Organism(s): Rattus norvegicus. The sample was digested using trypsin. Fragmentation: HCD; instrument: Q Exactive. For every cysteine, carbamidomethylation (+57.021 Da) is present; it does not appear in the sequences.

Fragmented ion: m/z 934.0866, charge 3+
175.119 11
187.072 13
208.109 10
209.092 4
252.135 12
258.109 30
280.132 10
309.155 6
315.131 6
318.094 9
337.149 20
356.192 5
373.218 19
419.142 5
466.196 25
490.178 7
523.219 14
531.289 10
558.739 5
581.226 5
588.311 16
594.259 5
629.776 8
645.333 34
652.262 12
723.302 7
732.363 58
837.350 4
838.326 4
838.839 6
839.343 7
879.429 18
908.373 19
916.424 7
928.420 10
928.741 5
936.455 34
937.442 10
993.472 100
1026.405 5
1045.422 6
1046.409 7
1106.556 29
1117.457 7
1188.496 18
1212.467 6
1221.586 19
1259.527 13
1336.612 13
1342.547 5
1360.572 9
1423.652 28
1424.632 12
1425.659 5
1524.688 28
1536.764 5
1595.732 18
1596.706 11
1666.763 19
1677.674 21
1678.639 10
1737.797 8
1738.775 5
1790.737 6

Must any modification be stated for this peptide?
None to report.

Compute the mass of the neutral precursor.
Taking the proton mass 1.00728 off the m/z and then multiplying by 3 gives 2799.238 Da.

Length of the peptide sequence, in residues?
It has 30 residues.

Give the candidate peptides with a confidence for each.
QPAGEGEGEAHAAATSDDLGGFSGGGTPTR, firm, 99%

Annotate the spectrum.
{"y1": 175.119, "internal GE": 187.072, "b2-18": 208.109, "b2-17": 209.092, "internal AGE": 258.109, "b3-17": 280.132, "internal AGEG": 315.131, "internal SDD": 318.094, "b4-17": 337.149, "y3-17": 356.192, "y3": 373.218, "internal TSDD": 419.142, "b5-17": 466.196, "b6-17": 523.219, "y5": 531.289, "b12-18^2": 558.739, "y6": 588.311, "b13-18^2": 594.259, "b14-18^2": 629.776, "y7": 645.333, "b7-17": 652.262, "y8": 732.363, "b9-17": 838.326, "b18-18^2": 838.839, "b18-17^2": 839.343, "y9": 879.429, "b10-18": 908.373, "precursor-17^3": 928.420, "y10": 936.455, "y11": 993.472, "b11-18": 1045.422, "b11-17": 1046.409, "y12": 1106.556, "b12-17": 1117.457, "b13-17": 1188.496, "y13": 1221.586, "b14-17": 1259.527, "y14": 1336.612, "b15-17": 1360.572, "y15": 1423.652, "y16": 1524.688, "y17": 1595.732, "y18": 1666.763, "b18-17": 1677.674, "y19": 1737.797, "b19-17": 1790.737}

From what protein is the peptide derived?
ATP-binding cassette sub-family C member 6 (Abcc6, O88269), residues 854 to 883.

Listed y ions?
y1, y3, y5, y6, y7, y8, y9, y10, y11, y12, y13, y14, y15, y16, y17, y18 and y19.